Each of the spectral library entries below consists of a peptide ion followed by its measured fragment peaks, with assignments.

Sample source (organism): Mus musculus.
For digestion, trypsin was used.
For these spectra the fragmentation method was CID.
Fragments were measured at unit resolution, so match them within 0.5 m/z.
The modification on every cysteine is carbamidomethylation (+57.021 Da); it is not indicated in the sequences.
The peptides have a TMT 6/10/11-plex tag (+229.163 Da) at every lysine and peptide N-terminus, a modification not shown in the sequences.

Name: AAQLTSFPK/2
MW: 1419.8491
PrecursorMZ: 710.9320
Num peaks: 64
230.2 124
273.2 41 a(1)
301.2 118 b(1)
372.2 136 b(2)
376.3 130 y(1)
452.3 80 y(6)-18^2+
464.4 35
465.3 33
472.2 51 a(3)
473.2 999 y(2)
474.0 99 y(2) M+1
500.3 337 b(3)
585.3 77 a(4)
595.7 41
613.2 367 b(4)
614.6 81
620.2 181 y(3)
638.8 36
657.0 45
658.3 130
659.1 56
668.5 32
670.3 97
675.7 324
677.4 37
679.0 39
680.6 53
684.2 133
685.1 166
686.3 131
687.5 36
688.6 66
689.8 554
691.5 37
693.1 352
694.6 66
695.4 65
696.1 119
696.8 54
698.9 61
701.9 649 precursor-18^2+
704.7 121
707.2 45 y(4)
714.2 130 b(5)
731.3 33
783.2 102
801.4 222 b(6)
808.3 466 y(5)
902.4 36
920.3 76
921.4 249 y(6)
922.4 50 y(6) M+1
930.4 362 b(7)-18
948.4 415 b(7)
968.8 36
1032.3 33
1049.6 137 y(7)
1120.6 205 y(8)
1191.6 117
1262.5 78
1263.5 176
1264.5 79
1265.5 115
1266.6 135
Certainty: 99%

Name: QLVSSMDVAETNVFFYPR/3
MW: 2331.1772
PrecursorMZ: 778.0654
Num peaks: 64
272.1 132 y(2)
313.3 54
376.2 184
377.2 44
435.1 480 y(3)
436.1 158 y(3) M+1
523.2 311
524.2 76
544.9 43
545.6 71
570.3 98 b(3)
580.7 100 b(9)^2+
582.1 213 y(4)
583.1 68 y(4) M+1
636.2 103 b(10)-18^2+
645.5 107 b(10)^2+
654.7 104
655.5 70
663.9 50
695.9 97 b(11)^2+
696.7 39
720.0 83
720.6 104
721.7 62
729.1 224 y(5) or y(12)^2+
730.1 145
744.3 55 b(5)
746.1 43
757.5 63
758.5 37
760.7 79
762.8 43
764.9 84
765.5 39
766.3 121
767.5 61
771.5 40
772.6 47
801.6 47
802.2 620 b(13)^2+
803.1 415
813.6 47
840.3 41
848.7 200
849.4 161
867.1 55
868.0 44
876.1 796 b(14)^2+
893.3 57
896.4 95
905.6 390
940.7 77
943.1 56
949.7 999 b(15)^2+
965.0 49
978.9 238 y(17)-18^2+
979.5 148
980.2 52
990.3 41 b(7)
1031.2 598 b(16)^2+
1043.3 50 y(8)
1079.7 43
1089.2 62
1090.2 60
Certainty: 99%

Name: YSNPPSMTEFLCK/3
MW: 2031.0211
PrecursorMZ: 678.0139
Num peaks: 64
230.1 92
315.2 71
343.1 74
376.3 363 y(1)
377.1 103 y(1) M+1
398.6 54 y(4)^2+
408.1 136
489.2 128
490.2 92
504.1 62
505.1 118
535.6 60
536.2 628 y(2)
537.1 72 y(2) M+1
545.1 52
554.3 70 b(8)^2+
594.2 176 b(3)
602.2 70
603.2 67
604.2 73
606.2 48
609.9 501 b(9)-18^2+
618.7 187 b(9)^2+
632.3 62 y(3)-17
636.0 70
638.8 69
641.6 84
642.7 191
649.2 197 y(3)
651.2 54
655.8 114
656.6 68
657.4 148
660.2 79
663.1 96
668.8 197
671.6 230 y(9)^2+
672.3 118 precursor-18^3+
692.3 566 b(10)^2+
739.6 56
740.4 51
748.9 999 b(11)^2+
751.1 91
752.1 57
753.0 69
755.6 144
764.7 58
796.4 173 y(4)
815.2 95
828.6 85
829.4 135
852.3 64
865.2 110
866.2 115
978.3 80
979.3 126
1011.3 78
1012.5 266
1125.3 85
1196.4 135
1197.4 193
1198.4 139
1199.4 184
1200.4 148
Certainty: 99%

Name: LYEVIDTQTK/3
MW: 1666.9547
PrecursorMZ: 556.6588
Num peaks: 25
345.1 15
353.7 11
376.3 76 y(1)
377.3 13 y(1) M+1
402.3 13
424.5 16
477.3 93 y(2)
478.2 20
521.8 16
523.4 22 b(7)-18^2+
530.6 23
532.4 90 b(7)^2+
539.0 21
545.1 195
548.0 22
550.8 999 precursor-18^3+
551.9 30
587.5 40
596.5 62 b(8)^2+
605.4 15
647.1 165 b(9)^2+
734.5 19
847.4 18
848.4 12
962.4 14
Certainty: 99%